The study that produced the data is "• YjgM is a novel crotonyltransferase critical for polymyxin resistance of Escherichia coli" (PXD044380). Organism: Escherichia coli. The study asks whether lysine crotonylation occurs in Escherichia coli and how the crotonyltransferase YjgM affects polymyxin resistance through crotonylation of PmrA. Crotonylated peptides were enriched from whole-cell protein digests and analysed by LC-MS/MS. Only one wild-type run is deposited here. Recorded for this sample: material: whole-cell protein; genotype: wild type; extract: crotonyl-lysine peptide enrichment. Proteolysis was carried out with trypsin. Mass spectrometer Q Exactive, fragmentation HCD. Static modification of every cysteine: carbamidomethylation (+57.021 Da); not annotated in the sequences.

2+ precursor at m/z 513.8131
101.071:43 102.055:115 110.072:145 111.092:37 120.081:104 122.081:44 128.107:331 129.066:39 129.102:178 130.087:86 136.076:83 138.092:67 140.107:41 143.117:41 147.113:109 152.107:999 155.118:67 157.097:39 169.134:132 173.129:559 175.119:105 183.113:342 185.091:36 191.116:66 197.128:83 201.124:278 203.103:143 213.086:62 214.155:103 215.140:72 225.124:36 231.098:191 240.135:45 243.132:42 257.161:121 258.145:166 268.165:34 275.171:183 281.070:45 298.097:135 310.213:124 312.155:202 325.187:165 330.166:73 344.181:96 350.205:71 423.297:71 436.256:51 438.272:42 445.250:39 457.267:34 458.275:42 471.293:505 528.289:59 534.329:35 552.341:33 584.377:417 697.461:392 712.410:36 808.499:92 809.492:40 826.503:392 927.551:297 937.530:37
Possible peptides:
1) VTELLK(cr)QK (0.99)
Mods: crotonylation on K6; Error: -0.4 ppm; Bonds covered: 7 of 7; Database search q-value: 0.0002; From protein: ATP synthase subunit alpha (atpA, P0ABB2); Order not fixed by the main ion series: none
Assignments:
m/z 101.071: imm. Q
m/z 102.055: imm. E
m/z 129.102: y1-H2O+
m/z 130.087: y1-NH3+
m/z 147.113: y1+
m/z 173.129: a2+
m/z 183.113: b2-H2O+
m/z 201.124: b2+
m/z 203.103: int. TE-CO
m/z 213.086: int. TE-H2O
m/z 215.140: int. EL-CO
m/z 225.124: int. EL-H2O
m/z 231.098: int. TE
m/z 243.132: int. EL
m/z 257.161: y2-H2O+
m/z 258.145: y2-NH3+
m/z 275.171: y2+
m/z 310.213: int. LK(cr)
m/z 312.155: b3-H2O+
m/z 325.187: int. K(cr)Q
m/z 330.166: b3+
m/z 344.181: int. TEL
m/z 423.297: int. LLK(cr)
m/z 438.272: int. LK(cr)Q
m/z 457.267: int. TELL
m/z 471.293: y3+
m/z 552.341: int. ELLK(cr)
m/z 584.377: y4+
m/z 697.461: y5+
m/z 808.499: y6-H2O+
m/z 826.503: y6+
m/z 927.551: y7+